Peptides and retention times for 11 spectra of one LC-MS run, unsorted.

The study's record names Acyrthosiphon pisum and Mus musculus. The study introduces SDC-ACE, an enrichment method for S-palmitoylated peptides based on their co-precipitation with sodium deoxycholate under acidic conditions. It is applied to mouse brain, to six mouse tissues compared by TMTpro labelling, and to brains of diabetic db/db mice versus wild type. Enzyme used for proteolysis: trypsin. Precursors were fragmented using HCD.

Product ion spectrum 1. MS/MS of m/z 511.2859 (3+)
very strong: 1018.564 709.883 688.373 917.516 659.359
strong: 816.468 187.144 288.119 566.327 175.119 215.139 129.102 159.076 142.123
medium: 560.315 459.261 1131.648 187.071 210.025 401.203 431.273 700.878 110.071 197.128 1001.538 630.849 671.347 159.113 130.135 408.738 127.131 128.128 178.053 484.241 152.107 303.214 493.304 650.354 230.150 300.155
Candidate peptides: {"ITGEITTKQEQKR": "99%"}
Ions assigned: {"175.119": "y1", "303.214": "y2", "431.273": "y3", "560.315": "y4", "688.373": "y5", "816.468": "y6", "408.738": "y6 2+", "917.516": "y7", "459.261": "y7 2+", "1018.564": "y8", "1131.648": "y9", "566.327": "y9 2+", "630.849": "y10 2+", "659.359": "y11 2+", "709.883": "y12 2+", "215.139": "b2", "401.203": "b4", "671.347": "y5-NH3", "1001.538": "y8-NH3", "650.354": "y11-H2O 2+", "700.878": "y12-H2O 2+", "197.128": "b2-H2O", "187.144": "a2", "159.076": "int TG", "187.071": "int GE", "230.150": "int TK", "288.119": "int TGE", "300.155": "int GEI"}
Retention time: 21.8 min

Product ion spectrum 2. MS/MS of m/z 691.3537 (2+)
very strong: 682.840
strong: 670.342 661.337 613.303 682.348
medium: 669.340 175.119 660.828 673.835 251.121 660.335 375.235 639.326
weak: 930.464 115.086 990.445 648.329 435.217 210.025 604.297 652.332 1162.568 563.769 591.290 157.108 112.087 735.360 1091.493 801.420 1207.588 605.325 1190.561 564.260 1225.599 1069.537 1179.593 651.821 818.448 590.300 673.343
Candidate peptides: {"MFREGRTETVR": "99%"}
Ions assigned: {"175.119": "y1", "375.235": "y3", "605.325": "y5", "818.448": "y7", "435.217": "b3", "564.260": "b4", "1207.588": "b10", "604.297": "b10 2+", "157.108": "y1-H2O", "801.420": "y7-NH3", "930.464": "y8-NH3", "990.445": "b8-NH3", "1091.493": "b9-NH3", "1190.561": "b10-NH3", "251.121": "a2", "1179.593": "a10", "682.348": "parent-H2O 2+", "682.840": "parent-NH3 2+", "112.087": "imm R-NH3"}
Retention time: 24.9 min

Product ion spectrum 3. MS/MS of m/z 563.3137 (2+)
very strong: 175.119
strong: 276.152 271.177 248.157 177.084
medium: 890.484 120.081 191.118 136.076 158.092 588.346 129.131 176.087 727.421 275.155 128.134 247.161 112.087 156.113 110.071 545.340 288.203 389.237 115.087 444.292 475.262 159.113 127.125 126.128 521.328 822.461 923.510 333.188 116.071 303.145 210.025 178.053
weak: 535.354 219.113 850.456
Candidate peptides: {"AFYRIQATR": "99%"}
Ions assigned: {"175.119": "y1", "475.262": "y4", "588.346": "y5", "219.113": "b2", "850.456": "b7", "158.092": "y1-NH3", "727.421": "y6-NH3", "890.484": "y7-NH3", "191.118": "a2", "822.461": "a7", "112.087": "imm R-NH3", "120.081": "imm F", "136.076": "imm Y"}
Retention time: 40.6 min

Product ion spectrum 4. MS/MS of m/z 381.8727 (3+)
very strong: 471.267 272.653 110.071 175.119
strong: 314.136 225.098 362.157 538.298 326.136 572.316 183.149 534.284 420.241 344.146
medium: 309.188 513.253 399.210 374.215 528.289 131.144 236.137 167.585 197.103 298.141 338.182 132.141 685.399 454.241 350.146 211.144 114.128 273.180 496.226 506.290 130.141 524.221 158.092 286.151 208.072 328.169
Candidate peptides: {"HSHPLTPAQR": "99%"}
Ions assigned: {"175.119": "y1", "374.215": "y3", "471.267": "y4", "236.137": "y4 2+", "572.316": "y5", "685.399": "y6", "225.098": "b2", "362.157": "b3", "158.092": "y1-NH3", "286.151": "y2-NH3", "454.241": "y4-NH3", "344.146": "b3-H2O", "328.169": "b6-H2O 2+", "197.103": "a2", "183.149": "int PL-CO", "211.144": "int PL", "110.071": "imm H"}
Retention time: 16.7 min

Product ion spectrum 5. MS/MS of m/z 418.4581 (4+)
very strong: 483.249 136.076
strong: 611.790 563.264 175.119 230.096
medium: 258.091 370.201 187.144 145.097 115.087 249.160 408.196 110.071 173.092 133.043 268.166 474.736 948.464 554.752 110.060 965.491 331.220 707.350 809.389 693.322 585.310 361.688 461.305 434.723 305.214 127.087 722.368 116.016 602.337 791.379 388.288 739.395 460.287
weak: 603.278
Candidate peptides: {"ATIYPC(+57.02)PEHAAERR": "99%"}
Ions assigned: {"175.119": "y1", "331.220": "y2", "602.337": "y5", "739.395": "y6", "370.201": "y6 2+", "434.723": "y7 2+", "965.491": "y8", "483.249": "y8 2+", "563.264": "y9 2+", "611.790": "y10 2+", "408.196": "y10 3+", "693.322": "y11 2+", "173.092": "b2", "585.310": "y5-NH3", "722.368": "y6-NH3", "361.688": "y6-NH3 2+", "948.464": "y8-NH3", "474.736": "y8-NH3 2+", "554.752": "y9-NH3 2+", "603.278": "y10-NH3 2+", "791.379": "y13-H2O 2+", "268.166": "b3-H2O", "145.097": "a2", "230.096": "int PC(+57.02)-CO", "258.091": "int PC(+57.02)", "110.071": "imm H", "133.043": "imm C(cam)", "136.076": "imm Y"}
Retention time: 34.6 min

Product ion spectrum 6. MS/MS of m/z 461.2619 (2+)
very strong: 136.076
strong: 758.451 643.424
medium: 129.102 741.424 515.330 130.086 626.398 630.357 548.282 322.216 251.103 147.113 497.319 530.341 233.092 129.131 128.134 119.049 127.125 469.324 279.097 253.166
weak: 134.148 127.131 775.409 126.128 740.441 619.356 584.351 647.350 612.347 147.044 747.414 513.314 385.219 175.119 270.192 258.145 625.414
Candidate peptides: {"YDIRVQK": "99%"}
Ions assigned: {"147.113": "y1", "530.341": "y4", "643.424": "y5", "322.216": "y5 2+", "758.451": "y6", "279.097": "b2", "548.282": "b4", "647.350": "b5", "775.409": "b6", "129.102": "y1-H2O", "130.086": "y1-NH3", "258.145": "y2-NH3", "513.314": "y4-NH3", "626.398": "y5-NH3", "740.441": "y6-H2O", "741.424": "y6-NH3", "251.103": "a2", "619.356": "a5", "747.414": "a6", "270.192": "int IR", "385.219": "int DIR", "497.319": "int IRVQ", "136.076": "imm Y"}
Retention time: 32.7 min

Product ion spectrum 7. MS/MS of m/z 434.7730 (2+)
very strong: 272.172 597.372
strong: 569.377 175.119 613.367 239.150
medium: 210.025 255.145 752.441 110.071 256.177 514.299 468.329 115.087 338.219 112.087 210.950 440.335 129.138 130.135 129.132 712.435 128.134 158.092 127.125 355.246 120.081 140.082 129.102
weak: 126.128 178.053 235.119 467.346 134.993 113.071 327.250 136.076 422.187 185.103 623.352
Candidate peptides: {"VRVIEPR": "99%"}
Ions assigned: {"175.119": "y1", "272.172": "y2", "514.299": "y4", "613.367": "y5", "256.177": "b2", "355.246": "b3", "468.329": "b4", "597.372": "b5", "158.092": "y1-NH3", "255.145": "y2-NH3", "752.441": "y6-NH3", "239.150": "b2-NH3", "338.219": "b3-NH3", "327.250": "a3", "440.335": "a4", "569.377": "a5", "112.087": "imm R-NH3"}
Retention time: 28.8 min

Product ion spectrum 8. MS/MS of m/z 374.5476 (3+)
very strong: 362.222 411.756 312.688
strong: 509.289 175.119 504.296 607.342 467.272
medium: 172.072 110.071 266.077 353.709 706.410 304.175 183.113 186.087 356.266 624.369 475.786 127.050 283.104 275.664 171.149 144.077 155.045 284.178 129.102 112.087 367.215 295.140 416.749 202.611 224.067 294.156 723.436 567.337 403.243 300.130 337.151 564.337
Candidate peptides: {"NGQVVGHVRR": "99%"}
Ions assigned: {"175.119": "y1", "284.178": "y4 2+", "624.369": "y5", "312.688": "y5 2+", "723.436": "y6", "362.222": "y6 2+", "411.756": "y7 2+", "475.786": "y8 2+", "504.296": "y9 2+", "172.072": "b2", "300.130": "b3", "275.664": "y4-NH3 2+", "607.342": "y5-NH3", "304.175": "y5-NH3 2+", "706.410": "y6-NH3", "353.709": "y6-NH3 2+", "403.243": "y7-NH3 2+", "467.272": "y8-NH3 2+", "155.045": "b2-NH3", "283.104": "b3-NH3", "144.077": "a2", "186.087": "int GQ", "294.156": "int VGH", "110.071": "imm H", "112.087": "imm R-NH3"}
Retention time: 14.8 min

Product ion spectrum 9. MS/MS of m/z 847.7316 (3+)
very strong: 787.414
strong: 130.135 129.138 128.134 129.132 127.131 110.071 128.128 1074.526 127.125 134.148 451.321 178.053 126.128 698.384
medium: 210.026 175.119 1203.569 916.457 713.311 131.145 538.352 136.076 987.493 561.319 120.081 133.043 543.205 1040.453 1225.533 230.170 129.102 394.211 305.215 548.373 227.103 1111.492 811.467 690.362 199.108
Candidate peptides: {"LGPQDSDPTEANLESAEPELC(+57.02)IR": "99%"}
Ions assigned: {"175.119": "y1", "561.319": "y4", "690.362": "y5", "787.414": "y6", "394.211": "y6 2+", "916.457": "y7", "987.493": "y8", "1074.526": "y9", "1203.569": "y10", "713.311": "b7", "1040.453": "b10", "1111.492": "b11", "1225.533": "b12", "543.205": "int PQDSD", "133.043": "imm C(cam)"}
Retention time: 72.2 min

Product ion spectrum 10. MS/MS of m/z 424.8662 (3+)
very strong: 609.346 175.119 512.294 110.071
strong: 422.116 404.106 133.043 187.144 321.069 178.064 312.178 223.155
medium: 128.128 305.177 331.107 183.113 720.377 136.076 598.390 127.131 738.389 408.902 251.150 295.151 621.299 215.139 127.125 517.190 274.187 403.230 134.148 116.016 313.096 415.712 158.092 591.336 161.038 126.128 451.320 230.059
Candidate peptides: {"C(+57.02)C(+57.02)TLEPSLHR": "99%"}
Ions assigned: {"175.119": "y1", "312.178": "y2", "512.294": "y4", "609.346": "y5", "305.177": "y5 2+", "738.389": "y6", "321.069": "b2", "422.116": "b3", "158.092": "y1-NH3", "295.151": "y2-NH3", "591.336": "y5-H2O", "720.377": "y6-H2O", "404.106": "b3-H2O", "517.190": "b4-H2O", "133.043": "a1", "187.144": "int TL-CO", "215.139": "int TL", "223.155": "int LH-CO", "251.150": "int LH", "110.071": "imm H"}
Retention time: 39.2 min

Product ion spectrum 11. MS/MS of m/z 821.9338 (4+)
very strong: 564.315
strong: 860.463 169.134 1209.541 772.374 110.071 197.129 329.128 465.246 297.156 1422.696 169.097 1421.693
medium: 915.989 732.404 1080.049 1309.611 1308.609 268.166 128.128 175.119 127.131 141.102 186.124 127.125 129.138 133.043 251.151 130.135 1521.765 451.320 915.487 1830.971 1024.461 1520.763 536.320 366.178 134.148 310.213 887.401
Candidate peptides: {"HLDVVPAQPVAPAC(+57.02)PVLVLVGQHDSPEFHR": "99%"}
Ions assigned: {"175.119": "y1", "772.374": "y6", "887.401": "y7", "1024.461": "y8", "1209.541": "y10", "1308.609": "y11", "1421.693": "y12", "1520.763": "y13", "915.487": "y16 2+", "251.151": "b2", "366.178": "b3", "465.246": "b4", "564.315": "b5", "732.404": "b7", "860.463": "b8", "536.320": "a5", "141.102": "int PA-CO", "169.097": "int PA", "169.134": "int VP-CO", "197.129": "int VP", "268.166": "int VPA", "297.156": "int PAQ", "310.213": "int PVL", "329.128": "int PAC(+57.02)", "110.071": "imm H", "133.043": "imm C(cam)", "915.989": "y16 2+ isotope", "1309.611": "y11 isotope", "1422.696": "y12 isotope", "1521.765": "y13 isotope"}
Retention time: 82.3 min